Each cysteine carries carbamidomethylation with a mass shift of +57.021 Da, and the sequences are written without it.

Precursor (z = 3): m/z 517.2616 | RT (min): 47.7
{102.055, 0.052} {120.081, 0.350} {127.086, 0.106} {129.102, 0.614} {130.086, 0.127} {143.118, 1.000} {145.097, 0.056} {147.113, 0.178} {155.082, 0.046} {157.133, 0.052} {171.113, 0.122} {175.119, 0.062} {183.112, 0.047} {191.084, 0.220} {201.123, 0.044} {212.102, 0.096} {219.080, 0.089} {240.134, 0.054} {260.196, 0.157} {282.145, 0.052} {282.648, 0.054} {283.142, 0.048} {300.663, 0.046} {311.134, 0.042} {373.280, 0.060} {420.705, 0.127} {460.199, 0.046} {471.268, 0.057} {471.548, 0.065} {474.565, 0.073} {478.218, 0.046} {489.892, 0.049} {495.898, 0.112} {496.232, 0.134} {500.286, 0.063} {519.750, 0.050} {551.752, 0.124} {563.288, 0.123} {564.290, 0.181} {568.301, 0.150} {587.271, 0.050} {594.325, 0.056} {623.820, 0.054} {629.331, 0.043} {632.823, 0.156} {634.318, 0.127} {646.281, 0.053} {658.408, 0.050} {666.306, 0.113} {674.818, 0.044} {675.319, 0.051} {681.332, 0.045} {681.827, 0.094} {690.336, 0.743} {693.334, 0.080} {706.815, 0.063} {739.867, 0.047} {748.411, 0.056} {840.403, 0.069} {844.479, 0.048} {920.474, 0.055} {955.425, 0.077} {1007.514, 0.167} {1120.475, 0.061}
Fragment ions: 102.055 -> Imm-E, 129.102 -> y1-H2O, 130.086 -> y1-NH3, 143.118 -> a2, 147.113 -> y1, 171.113 -> b2, 260.196 -> y2, 373.280 -> y3, 500.286 -> int. CLLL, 568.301 -> y9++, 623.820 -> y10-H2O++, 632.823 -> y10++, 681.332 -> y11-H2O++, 681.827 -> y11-NH3++, 690.336 -> y11++, 693.334 -> b12-H2O++, 739.867 -> y12++, 920.474 -> y7
Best match: AVN(deam)EKSCNCLLLK [almost certain, 99%]
Modifications: deamidation on N3 | Molecular formula: C64H112N18O22S2 | Precursor error: -0.7 ppm | Explained intensity: 50% | From protein: Alpha-enolase (ENO1, P06733) | Protein positions: 331-343 | Taxon: Homo sapiens

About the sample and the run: Organism of origin: Homo sapiens. Recorded for this sample: clinical group: acute myeloid leukemia; method: Q Exactive LC-MS/MS. Proteins were subjected to digestion with trypsin. The fragments were produced by HCD.